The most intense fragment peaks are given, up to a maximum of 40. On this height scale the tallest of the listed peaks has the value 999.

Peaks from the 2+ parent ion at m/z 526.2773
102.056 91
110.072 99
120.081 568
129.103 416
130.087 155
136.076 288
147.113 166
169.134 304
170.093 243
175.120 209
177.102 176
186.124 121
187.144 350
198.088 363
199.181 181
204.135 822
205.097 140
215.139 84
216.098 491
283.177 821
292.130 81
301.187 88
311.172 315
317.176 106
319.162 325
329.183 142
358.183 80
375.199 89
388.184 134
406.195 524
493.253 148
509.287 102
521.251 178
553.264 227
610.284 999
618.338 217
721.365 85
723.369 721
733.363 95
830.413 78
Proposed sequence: GGTIIGFSDGK
Confidence in the match: 0.99
Lower-ranked matches: nothing close
Precursor error: +5.2 ppm | Explained intensity: 69% | Backbone bonds with an ion: 8 of 10 | Source protein: Uncharacterized protein (HMPREF9195_00170, A0AA87NSF9)
Ion assignments: [(120.081, "immonium F"), (129.103, "y1-H2O+"), (130.087, "y1-NH3+"), (147.113, "y1+"), (177.102, "GF-CO internal"), (186.124, "y2-H2O+"), (187.144, "TI-CO internal"), (198.088, "b3-H2O+"), (204.135, "y2+"), (205.097, "GF internal"), (215.139, "TI internal"), (216.098, "b3+"), (292.130, "GFS internal"), (301.187, "a4+"), (311.172, "b4-H2O+"), (319.162, "y3+"), (329.183, "b4+"), (388.184, "y4-H2O+"), (406.195, "y4+"), (553.264, "y5+"), (610.284, "y6+"), (723.369, "y7+"), (830.413, "b9-H2O+")]
Probable co-eluting peptide: SRNYVEPDGSLWR [z=3] - y1+ 175.120, b3+ 358.183, b4+ 521.251, y5+ 618.338, y6+ 733.363

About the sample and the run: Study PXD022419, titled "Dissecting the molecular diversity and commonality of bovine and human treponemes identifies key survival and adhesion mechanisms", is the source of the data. The sample: material: cell pellet. The digesting enzyme was trypsin. Acquisition instrument: Q Exactive.